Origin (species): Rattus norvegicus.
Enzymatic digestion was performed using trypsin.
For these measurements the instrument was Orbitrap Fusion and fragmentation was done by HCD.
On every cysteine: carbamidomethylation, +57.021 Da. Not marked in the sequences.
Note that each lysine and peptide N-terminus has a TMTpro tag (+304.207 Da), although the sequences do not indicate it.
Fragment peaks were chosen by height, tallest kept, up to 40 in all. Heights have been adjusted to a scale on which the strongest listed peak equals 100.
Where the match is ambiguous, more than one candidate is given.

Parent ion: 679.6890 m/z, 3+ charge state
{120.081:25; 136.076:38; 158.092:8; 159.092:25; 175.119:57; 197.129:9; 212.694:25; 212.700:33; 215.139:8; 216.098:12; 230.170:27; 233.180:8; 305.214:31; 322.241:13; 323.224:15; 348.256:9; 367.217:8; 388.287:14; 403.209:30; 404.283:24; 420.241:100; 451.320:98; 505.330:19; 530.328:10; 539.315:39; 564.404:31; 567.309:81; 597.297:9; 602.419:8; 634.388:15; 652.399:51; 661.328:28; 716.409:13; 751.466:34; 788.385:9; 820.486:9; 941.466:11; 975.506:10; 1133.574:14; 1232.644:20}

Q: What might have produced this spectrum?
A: NRDDVGTMQWLLER
Estimated confidence: 0.99

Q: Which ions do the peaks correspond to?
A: {"175.119": "y(1)", "305.214": "tag ion", "403.209": "b(4)++", "661.328": "b(9)++", "159.092": "W immonium", "1232.644": "y(10)", "1133.574": "y(9)", "716.409": "y(5)", "975.506": "y(7)", "530.328": "y(4)", "788.385": "b(4)-NH3", "597.297": "b(8)++", "158.092": "y(1)-NH3"}